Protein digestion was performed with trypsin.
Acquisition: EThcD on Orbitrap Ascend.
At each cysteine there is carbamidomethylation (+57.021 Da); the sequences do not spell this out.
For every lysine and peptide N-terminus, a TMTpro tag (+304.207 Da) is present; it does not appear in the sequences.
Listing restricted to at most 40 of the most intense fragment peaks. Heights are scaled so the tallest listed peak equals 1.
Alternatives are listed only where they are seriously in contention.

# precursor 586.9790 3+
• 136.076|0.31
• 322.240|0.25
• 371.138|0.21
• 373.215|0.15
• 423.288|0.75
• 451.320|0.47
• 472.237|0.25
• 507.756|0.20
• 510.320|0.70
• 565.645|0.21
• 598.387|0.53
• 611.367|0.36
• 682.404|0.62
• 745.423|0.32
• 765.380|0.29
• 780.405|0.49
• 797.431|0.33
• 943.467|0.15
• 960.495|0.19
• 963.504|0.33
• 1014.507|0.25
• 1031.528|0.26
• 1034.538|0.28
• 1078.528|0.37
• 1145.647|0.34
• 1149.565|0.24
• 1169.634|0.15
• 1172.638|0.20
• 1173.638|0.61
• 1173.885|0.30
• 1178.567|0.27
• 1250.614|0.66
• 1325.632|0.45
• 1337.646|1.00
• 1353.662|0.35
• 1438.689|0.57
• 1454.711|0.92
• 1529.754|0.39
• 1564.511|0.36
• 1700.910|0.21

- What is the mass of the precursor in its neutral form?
  Take the m/z, subtract 1.00728, multiply what remains by 3, and you get 1757.915 Da.

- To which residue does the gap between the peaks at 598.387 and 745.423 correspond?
  Subtraction gives 147.036, which matches the residue mass of methionine (M) with oxidation (147.035).

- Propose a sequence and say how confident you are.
  TSTADYAM(+15.99)FK
ID confidence: confident
Next best: none found

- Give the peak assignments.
  136.076: immonium Y | 373.215: y3²⁺ | 423.288: c1 | 451.320: y1 | 510.320: c2 | 565.645: parent-CH4SO³⁺ | 598.387: y2 | 611.367: c3 | 682.404: c4 | 745.423: y3 | 780.405: b5 | 797.431: c5 | 943.467: b6 | 960.495: c6 | 963.504: z5 | 1014.507: b7 | 1031.528: c7 | 1078.528: z6 | 1149.565: z7 | 1178.567: c8 | 1250.614: z8 | 1325.632: c9 | 1337.646: z9 | 1353.662: y9

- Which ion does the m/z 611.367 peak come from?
  The signal at m/z 611.367 is annotated c3: the first 3 residues (TST), charge 1+.